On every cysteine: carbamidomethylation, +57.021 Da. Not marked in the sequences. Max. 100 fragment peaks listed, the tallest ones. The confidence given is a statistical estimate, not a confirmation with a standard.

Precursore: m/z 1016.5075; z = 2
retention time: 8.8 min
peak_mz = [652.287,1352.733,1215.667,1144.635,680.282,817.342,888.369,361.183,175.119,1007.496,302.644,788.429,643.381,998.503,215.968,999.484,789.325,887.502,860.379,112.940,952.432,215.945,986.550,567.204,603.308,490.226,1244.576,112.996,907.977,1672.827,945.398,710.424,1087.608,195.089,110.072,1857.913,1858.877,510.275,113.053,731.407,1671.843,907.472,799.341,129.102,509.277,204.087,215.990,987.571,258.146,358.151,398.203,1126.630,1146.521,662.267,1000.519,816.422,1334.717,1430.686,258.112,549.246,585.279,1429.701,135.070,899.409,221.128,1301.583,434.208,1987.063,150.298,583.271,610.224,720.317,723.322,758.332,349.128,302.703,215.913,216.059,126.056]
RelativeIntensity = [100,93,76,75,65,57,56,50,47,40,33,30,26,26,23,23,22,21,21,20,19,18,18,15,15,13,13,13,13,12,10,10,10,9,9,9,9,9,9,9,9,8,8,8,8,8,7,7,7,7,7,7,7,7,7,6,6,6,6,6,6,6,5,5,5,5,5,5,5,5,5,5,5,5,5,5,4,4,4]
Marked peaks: y1 (175.119); y3 (361.183); y4 (490.226); y5 (603.308); y6 (731.407); y7 (788.429); y8 (887.502); y9 (986.550); y10 (1087.608); y11 (1144.635); y12 (1215.667); y13 (1352.733); y18++ (907.472); b6 (567.204); b7 (680.282); b8 (817.342); b9 (888.369); b10 (945.398); b13 (1244.576); b14 (1301.583); b15 (1429.701); b17 (1671.843); b19 (1857.913); y11-H2O (1126.630); y13-H2O (1334.717); b7-H2O (662.267); b8-H2O (799.341); a7 (652.287); a9 (860.379); precursor-H2O++ (1007.496); int(GTV) (258.146); int(GGD[Dehydrated]H) (349.128); imm H (110.072); y18++ iso1 (907.977)
Call: MSGGD[Dehydrated]HIHAGTVVGKLEGER - 80%; alternatively MS[Dehydrated]GGDHIHAGTVVGKLEGER - 5%; alternatively anything else - 15%
Observed mass: 2031.000 Da

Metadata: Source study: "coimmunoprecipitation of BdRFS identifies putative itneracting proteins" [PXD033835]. Source organism: Brachypodium distachyon. Recorded for this sample: material: leaf; health: healthy; extract: co-immunoprecipitation eluate, in-gel trypsin digest. Cleavage enzyme: trypsin. The peptide ions were fragmented by HCD; the mass spectrometer was Q Exactive HF.